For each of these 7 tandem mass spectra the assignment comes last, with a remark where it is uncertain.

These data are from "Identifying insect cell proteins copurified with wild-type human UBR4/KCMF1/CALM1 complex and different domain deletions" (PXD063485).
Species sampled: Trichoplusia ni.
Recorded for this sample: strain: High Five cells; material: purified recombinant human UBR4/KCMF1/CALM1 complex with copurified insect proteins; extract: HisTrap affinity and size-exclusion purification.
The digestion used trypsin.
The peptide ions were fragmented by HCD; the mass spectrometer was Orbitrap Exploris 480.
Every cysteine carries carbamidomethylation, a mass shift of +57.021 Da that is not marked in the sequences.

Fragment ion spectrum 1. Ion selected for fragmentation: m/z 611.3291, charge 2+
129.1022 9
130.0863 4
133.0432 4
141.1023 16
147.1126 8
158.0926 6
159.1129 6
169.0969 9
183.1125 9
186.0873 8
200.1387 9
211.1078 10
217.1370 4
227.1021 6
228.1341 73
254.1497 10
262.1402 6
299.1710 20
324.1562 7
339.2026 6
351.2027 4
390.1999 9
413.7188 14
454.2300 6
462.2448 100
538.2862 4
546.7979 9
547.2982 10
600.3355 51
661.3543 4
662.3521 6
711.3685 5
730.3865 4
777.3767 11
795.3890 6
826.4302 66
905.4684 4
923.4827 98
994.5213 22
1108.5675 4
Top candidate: INAPPEPIQDK
Confidence in the match: 99%
PTMs: none
Calculated mass: 1220.6401 Da
Bonds covered: 8 of 10
Source protein: CCR4-NOT transcription complex subunit 1 (LOC113504324, A0A7E5WNX7)
Residues: 1052-1062
Taxon: Trichoplusia ni
Precursor neutral mass: 1220.644 Da
Annotated peaks:
129.1022 9 y1-H2O+
130.0863 4 y1-NH3+
133.0432 4 none
141.1023 16 int. AP-CO
147.1126 8 y1+
158.0926 6 int. NA-CO
159.1129 6 none
169.0969 9 int. AP
183.1125 9 none
186.0873 8 int. NA
200.1387 9 a2+
211.1078 10 b2-NH3+
217.1370 4 none
227.1021 6 int. PE
228.1341 73 b2+
254.1497 10 none
262.1402 6 y2+
299.1710 20 b3+
324.1562 7 int. PPE
339.2026 6 int. PIQ
351.2027 4 none
390.1999 9 y3+
413.7188 14 y7++
454.2300 6 int. PIQD
462.2448 100 y8++
538.2862 4 none
546.7979 9 none
547.2982 10 none
600.3355 51 y5+
661.3543 4 none
662.3521 6 int. PPEPIQ
711.3685 5 y6-H2O+
730.3865 4 none
777.3767 11 none
795.3890 6 none
826.4302 66 y7+
905.4684 4 y8-H2O+
923.4827 98 y8+
994.5213 22 y9+
1108.5675 4 y10+

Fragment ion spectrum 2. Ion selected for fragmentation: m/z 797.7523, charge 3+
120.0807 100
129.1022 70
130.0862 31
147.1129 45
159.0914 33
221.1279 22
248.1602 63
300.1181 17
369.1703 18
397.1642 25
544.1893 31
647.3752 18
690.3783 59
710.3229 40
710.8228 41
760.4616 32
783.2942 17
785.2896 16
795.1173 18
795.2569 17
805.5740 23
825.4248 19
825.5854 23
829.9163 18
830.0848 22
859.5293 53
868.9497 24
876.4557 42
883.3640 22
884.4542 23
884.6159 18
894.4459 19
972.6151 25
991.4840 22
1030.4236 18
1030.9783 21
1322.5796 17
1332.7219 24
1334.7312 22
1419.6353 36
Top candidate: IKYELIVIPSDEDWGTANSLK
Confidence in the match: 90%
PTMs: none
Calculated mass: 2390.2369 Da
Bonds covered: 9 of 20
Source protein: Translation initiation factor eIF2B subunit gamma (LOC113502516, A0A7E5WIE9)
Residues: 78-98
Taxon: Trichoplusia ni
Precursor neutral mass: 2390.235 Da
Annotated peaks:
120.0807 100 none
129.1022 70 y1-H2O+
130.0862 31 y1-NH3+
147.1129 45 y1+
159.0914 33 imm. W
221.1279 22 none
248.1602 63 none
300.1181 17 int. PSD
369.1703 18 none
397.1642 25 none
544.1893 31 int. PSDED
647.3752 18 b5+
690.3783 59 y7+
710.3229 40 y13++
710.8228 41 y13++ isotope
760.4616 32 b6+
783.2942 17 none
785.2896 16 none
795.1173 18 none
795.2569 17 none
805.5740 23 none
825.4248 19 none
825.5854 23 none
829.9163 18 none
830.0848 22 none
859.5293 53 b7+
868.9497 24 none
876.4557 42 y8+
883.3640 22 none
884.4542 23 none
884.6159 18 none
894.4459 19 none
972.6151 25 b8+
991.4840 22 y9+
1030.4236 18 none
1030.9783 21 none
1322.5796 17 y12+
1332.7219 24 none
1334.7312 22 none
1419.6353 36 y13+

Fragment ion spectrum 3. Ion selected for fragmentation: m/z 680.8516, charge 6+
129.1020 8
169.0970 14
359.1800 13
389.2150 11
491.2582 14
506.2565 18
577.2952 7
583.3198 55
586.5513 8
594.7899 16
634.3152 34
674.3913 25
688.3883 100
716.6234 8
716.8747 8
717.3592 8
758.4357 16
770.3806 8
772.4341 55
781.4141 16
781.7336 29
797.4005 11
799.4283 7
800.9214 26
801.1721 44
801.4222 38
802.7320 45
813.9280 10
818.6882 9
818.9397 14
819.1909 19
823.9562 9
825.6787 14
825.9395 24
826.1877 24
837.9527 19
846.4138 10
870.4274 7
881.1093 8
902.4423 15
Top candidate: EHRAPRPHLAPLPAMPPPPERRQDDAPLGVM[Oxidation]GAGSAGSK
Confidence in the match: 55%
Precursor neutral mass: 4079.066 Da
Annotated peaks:
129.1020 8 y1-H2O+
169.0970 14 int. AP
359.1800 13 none
389.2150 11 b10+++
491.2582 14 b8++
506.2565 18 y6+
577.2952 7 y7+
583.3198 55 b10++
586.5513 8 none
594.7899 16 none
634.3152 34 y8+
674.3913 25 none
688.3883 100 b12++
716.6234 8 none
716.8747 8 none
717.3592 8 none
758.4357 16 none
770.3806 8 y23+++
772.4341 55 b14++
781.4141 16 none
781.7336 29 none
797.4005 11 none
799.4283 7 none
800.9214 26 none
801.1721 44 none
801.4222 38 none
802.7320 45 y24+++
813.9280 10 none
818.6882 9 none
818.9397 14 none
819.1909 19 none
823.9562 9 none
825.6787 14 none
825.9395 24 none
826.1877 24 none
837.9527 19 b15++
846.4138 10 y25+++
870.4274 7 none
881.1093 8 none
902.4423 15 y27+++

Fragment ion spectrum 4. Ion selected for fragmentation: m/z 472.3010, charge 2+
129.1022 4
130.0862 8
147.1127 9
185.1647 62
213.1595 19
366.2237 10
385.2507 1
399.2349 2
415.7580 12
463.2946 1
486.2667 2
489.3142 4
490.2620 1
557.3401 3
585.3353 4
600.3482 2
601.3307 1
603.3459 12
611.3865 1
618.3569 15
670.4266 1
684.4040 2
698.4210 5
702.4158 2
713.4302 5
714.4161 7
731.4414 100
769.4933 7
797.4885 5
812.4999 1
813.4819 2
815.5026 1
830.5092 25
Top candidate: LVLERSVK
Confidence in the match: 99%
PTMs: none
Calculated mass: 942.5862 Da
Bonds covered: 7 of 7
Source protein: Kinesin-like protein KIF20B isoform X1 (LOC113499871, A0A7E5W7P1)
Residues: 1188-1195
Taxon: Trichoplusia ni
Precursor neutral mass: 942.587 Da
Annotated peaks:
129.1022 4 y1-H2O+
130.0862 8 y1-NH3+
147.1127 9 y1+
185.1647 62 a2+
213.1595 19 b2+
366.2237 10 y6++
385.2507 1 none
399.2349 2 int. LER
415.7580 12 y7++
463.2946 1 p-H2O++
486.2667 2 int. LERS
489.3142 4 y4+
490.2620 1 none
557.3401 3 none
585.3353 4 none
600.3482 2 y5-H2O+
601.3307 1 y5-NH3+
603.3459 12 none
611.3865 1 b5+
618.3569 15 y5+
670.4266 1 a6+
684.4040 2 none
698.4210 5 b6+
702.4158 2 none
713.4302 5 y6-H2O+
714.4161 7 y6-NH3+
731.4414 100 y6+
769.4933 7 a7+
797.4885 5 b7+
812.4999 1 y7-H2O+
813.4819 2 y7-NH3+
815.5026 1 none
830.5092 25 y7+

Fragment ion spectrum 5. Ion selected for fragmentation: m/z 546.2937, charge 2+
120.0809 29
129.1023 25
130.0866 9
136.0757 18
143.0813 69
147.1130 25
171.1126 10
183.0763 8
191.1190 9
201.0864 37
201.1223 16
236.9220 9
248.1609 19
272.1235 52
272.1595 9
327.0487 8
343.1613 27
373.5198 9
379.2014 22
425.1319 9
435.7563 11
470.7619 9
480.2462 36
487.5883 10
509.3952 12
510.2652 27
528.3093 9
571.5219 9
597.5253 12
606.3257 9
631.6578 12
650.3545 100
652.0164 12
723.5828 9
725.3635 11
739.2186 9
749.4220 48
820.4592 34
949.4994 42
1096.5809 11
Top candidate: AAEAVGLTMTK
Confidence in the match: 99%
PTMs: none
Calculated mass: 1090.5692 Da
Bonds covered: 8 of 10
Precursor neutral mass: 1090.573 Da
Annotated peaks:
120.0809 29 none
129.1023 25 y1-H2O+
130.0866 9 y1-NH3+
136.0757 18 none
143.0813 69 b2+
147.1130 25 y1+
171.1126 10 int. AV
183.0763 8 int. AE-H2O
191.1190 9 none
201.0864 37 int. AE
201.1223 16 none
236.9220 9 none
248.1609 19 y2+
272.1235 52 b3+
272.1595 9 int. GLT
327.0487 8 none
343.1613 27 b4+
373.5198 9 none
379.2014 22 y3+
425.1319 9 none
435.7563 11 none
470.7619 9 none
480.2462 36 y4+
487.5883 10 none
509.3952 12 none
510.2652 27 none
528.3093 9 none
571.5219 9 none
597.5253 12 none
606.3257 9 none
631.6578 12 none
650.3545 100 y6+
652.0164 12 none
723.5828 9 none
725.3635 11 none
739.2186 9 none
749.4220 48 y7+
820.4592 34 y8+
949.4994 42 y9+
1096.5809 11 none

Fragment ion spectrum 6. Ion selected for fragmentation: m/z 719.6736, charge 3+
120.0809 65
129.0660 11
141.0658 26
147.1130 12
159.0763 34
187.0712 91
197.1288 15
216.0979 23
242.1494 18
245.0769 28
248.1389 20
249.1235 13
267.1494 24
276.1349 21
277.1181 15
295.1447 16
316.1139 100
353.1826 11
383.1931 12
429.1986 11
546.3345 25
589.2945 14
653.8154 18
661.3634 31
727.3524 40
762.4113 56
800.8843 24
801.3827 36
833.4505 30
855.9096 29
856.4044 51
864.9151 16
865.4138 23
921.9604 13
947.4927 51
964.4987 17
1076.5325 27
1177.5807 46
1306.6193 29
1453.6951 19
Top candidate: ADEIQFFETENATDATRAK
Confidence in the match: 99%
PTMs: none
Calculated mass: 2156.0022 Da
Bonds covered: 14 of 18
Source protein: THO complex subunit 1 (LOC113497534, A0A7E5VXS5)
Residues: 633-651
Taxon: Trichoplusia ni
Precursor neutral mass: 2155.999 Da
Annotated peaks:
120.0809 65 imm. F
129.0660 11 none
141.0658 26 none
147.1130 12 y1+
159.0763 34 a2+
187.0712 91 b2+
197.1288 15 none
216.0979 23 none
242.1494 18 int. IQ
245.0769 28 int. DE
248.1389 20 int. QF-CO
249.1235 13 int. FE-CO
267.1494 24 int. FF-CO
276.1349 21 int. QF
277.1181 15 int. FE
295.1447 16 int. FF
316.1139 100 b3+
353.1826 11 none
383.1931 12 none
429.1986 11 b4+
546.3345 25 y5+
589.2945 14 y11++
653.8154 18 y12++
661.3634 31 y6+
727.3524 40 y13++
762.4113 56 y7+
800.8843 24 y14++
801.3827 36 y14++ isotope
833.4505 30 y8+
855.9096 29 y15-H2O++
856.4044 51 y15-NH3++
864.9151 16 y15++
865.4138 23 y15++ isotope
921.9604 13 none
947.4927 51 y9+
964.4987 17 none
1076.5325 27 y10+
1177.5807 46 y11+
1306.6193 29 y12+
1453.6951 19 y13+

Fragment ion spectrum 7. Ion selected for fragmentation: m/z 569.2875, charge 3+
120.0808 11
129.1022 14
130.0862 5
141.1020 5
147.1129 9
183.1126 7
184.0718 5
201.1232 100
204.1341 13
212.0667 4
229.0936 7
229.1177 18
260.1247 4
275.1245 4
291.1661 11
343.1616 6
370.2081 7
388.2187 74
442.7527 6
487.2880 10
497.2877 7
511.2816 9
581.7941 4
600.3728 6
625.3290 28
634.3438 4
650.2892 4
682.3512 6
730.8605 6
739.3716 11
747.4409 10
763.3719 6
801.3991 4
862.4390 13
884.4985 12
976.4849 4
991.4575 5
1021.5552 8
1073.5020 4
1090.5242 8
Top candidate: DLNNPMHHFLVPSGK
Confidence in the match: 99%
PTMs: none
Calculated mass: 1704.8406 Da
Bonds covered: 12 of 14
Source protein: Protein purity of essence (LOC113494523, A0A7E5VK81)
Residues: 2096-2110
Taxon: Trichoplusia ni
Precursor neutral mass: 1704.841 Da
Annotated peaks:
120.0808 11 imm. F
129.1022 14 y1-H2O+
130.0862 5 y1-NH3+
141.1020 5 none
147.1129 9 y1+
183.1126 7 none
184.0718 5 none
201.1232 100 a2+
204.1341 13 y2+
212.0667 4 none
229.0936 7 int. NN
229.1177 18 b2+
260.1247 4 none
275.1245 4 int. HH
291.1661 11 y3+
343.1616 6 b3+
370.2081 7 y4-H2O+
388.2187 74 y4+
442.7527 6 y8++
487.2880 10 y5+
497.2877 7 int. HFLV
511.2816 9 y9++
581.7941 4 none
600.3728 6 y6+
625.3290 28 y11++
634.3438 4 none
650.2892 4 int. PMHHF
682.3512 6 y12++
730.8605 6 y13-NH3++
739.3716 11 y13++
747.4409 10 y7+
763.3719 6 int. PMHHFL
801.3991 4 none
862.4390 13 none
884.4985 12 y8+
976.4849 4 none
991.4575 5 none
1021.5552 8 y9+
1073.5020 4 none
1090.5242 8 none